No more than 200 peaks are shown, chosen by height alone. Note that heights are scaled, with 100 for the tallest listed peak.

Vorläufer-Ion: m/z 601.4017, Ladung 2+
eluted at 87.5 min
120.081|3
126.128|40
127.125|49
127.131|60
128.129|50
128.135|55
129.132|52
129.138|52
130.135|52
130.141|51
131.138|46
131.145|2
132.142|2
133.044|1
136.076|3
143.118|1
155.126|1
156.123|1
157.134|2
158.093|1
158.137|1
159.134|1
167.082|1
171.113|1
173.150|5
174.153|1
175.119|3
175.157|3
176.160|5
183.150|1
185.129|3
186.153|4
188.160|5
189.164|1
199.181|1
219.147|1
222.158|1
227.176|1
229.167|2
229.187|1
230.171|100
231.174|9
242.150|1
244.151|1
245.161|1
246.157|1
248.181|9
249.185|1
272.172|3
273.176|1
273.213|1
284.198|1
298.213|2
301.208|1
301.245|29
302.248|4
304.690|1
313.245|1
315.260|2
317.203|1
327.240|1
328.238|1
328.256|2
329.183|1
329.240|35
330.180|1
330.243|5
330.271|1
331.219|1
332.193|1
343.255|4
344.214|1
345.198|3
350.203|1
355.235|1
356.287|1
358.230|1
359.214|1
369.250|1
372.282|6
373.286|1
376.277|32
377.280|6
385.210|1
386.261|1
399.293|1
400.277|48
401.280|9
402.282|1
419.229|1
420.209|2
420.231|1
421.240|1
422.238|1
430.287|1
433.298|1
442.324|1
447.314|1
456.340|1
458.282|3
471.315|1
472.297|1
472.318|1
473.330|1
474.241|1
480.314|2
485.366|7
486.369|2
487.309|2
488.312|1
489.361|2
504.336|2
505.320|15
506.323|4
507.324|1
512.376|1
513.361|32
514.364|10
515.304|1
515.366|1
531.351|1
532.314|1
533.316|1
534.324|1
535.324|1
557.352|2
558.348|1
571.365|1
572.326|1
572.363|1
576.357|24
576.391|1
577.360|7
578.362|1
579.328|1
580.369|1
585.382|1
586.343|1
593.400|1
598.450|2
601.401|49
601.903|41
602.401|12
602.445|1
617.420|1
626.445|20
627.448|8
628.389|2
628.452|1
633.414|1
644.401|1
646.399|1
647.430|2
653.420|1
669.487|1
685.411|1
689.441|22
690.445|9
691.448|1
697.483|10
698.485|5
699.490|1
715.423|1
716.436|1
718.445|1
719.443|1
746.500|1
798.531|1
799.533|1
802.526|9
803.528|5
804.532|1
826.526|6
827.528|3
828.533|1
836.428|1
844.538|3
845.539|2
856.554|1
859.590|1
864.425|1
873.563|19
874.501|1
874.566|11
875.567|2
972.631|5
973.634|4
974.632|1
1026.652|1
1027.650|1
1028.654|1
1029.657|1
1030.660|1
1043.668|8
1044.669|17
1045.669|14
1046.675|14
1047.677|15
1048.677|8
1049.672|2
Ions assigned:
* 376.277 = y1+ +K(+229.16)
* 505.320 = y2+ +E
* 576.357 = y3+ +A
* 689.441 = y4+ +L
* 802.526 = y5+ +I
* 873.563 = y6+ +A
* 329.240 = b1+ +(+229.16)-V
* 400.277 = b2+ +A
* 513.361 = b3+ +I
* 626.445 = b4+ +L
* 697.483 = b5+ +A
* 826.526 = b6+ +E
* 487.309 = y2-H2O+
* 558.348 = y3-H2O+
* 301.245 = a1+
* 372.282 = a2+
* 485.366 = a3+
* 598.450 = a4+
* 669.487 = a5+
* 798.531 = a6+
* 601.401 = prec++
* 157.134 = int. AI-CO
* 185.129 = int. AI
* 199.181 = int. IL-CO
* 227.176 = int. IL
* 298.213 = int. AIL
* 369.250 = int. AILA
* 230.171 = intact tag
* 126.128 = tag reporter
* 127.125 = tag reporter
* 127.131 = tag reporter
* 128.129 = tag reporter
* 128.135 = tag reporter
* 129.132 = tag reporter
* 129.138 = tag reporter
* 130.135 = tag reporter
* 130.141 = tag reporter
* 131.138 = tag reporter
* 131.145 = tag reporter
* 132.142 = tag reporter 13C
* 231.174 = intact tag 13C
* 302.248 = a1+ 13C
* 330.243 = b1+ 13C
* 373.286 = a2+ 13C
* 377.280 = y1+ 13C
* 401.280 = b2+ 13C
* 402.282 = b2+ 13C2
* 486.369 = a3+ 13C
* 488.312 = y2-H2O+ 13C
* 506.323 = y2+ 13C
* 507.324 = y2+ 13C2
* 514.364 = b3+ 13C
* 515.366 = b3+ 13C2
* 577.360 = y3+ 13C
* 578.362 = y3+ 13C2
* 601.903 = prec++ 13C
* 602.401 = prec++ 13C2
* 627.448 = b4+ 13C
* 628.452 = b4+ 13C2
* 690.445 = y4+ 13C
* 691.448 = y4+ 13C2
* 698.485 = b5+ 13C
* 699.490 = b5+ 13C2
* 799.533 = a6+ 13C
* 803.528 = y5+ 13C
* 804.532 = y5+ 13C2
* 827.528 = b6+ 13C
* 828.533 = b6+ 13C2
* 874.566 = y6+ 13C
* 875.567 = y6+ 13C2
Proposed sequence: (+229.16)-VAILAEK(+229.16)
Estimated confidence: 0.99
Other possibilities: -
Calculated monoisotopic mass: 1200.7848 Da; Mass error: +3.4 ppm; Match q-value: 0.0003; Measured neutral mass: 1200.789 Da

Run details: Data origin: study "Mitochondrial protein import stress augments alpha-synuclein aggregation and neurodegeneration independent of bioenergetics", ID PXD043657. Sample: Mus musculus. Sample conditions: material: spinal cord, Triton X-100 insoluble fraction; extract: 0.5% Triton X-100 insoluble fraction. Digest: trypsin. Instrument used: Orbitrap Fusion Lumos.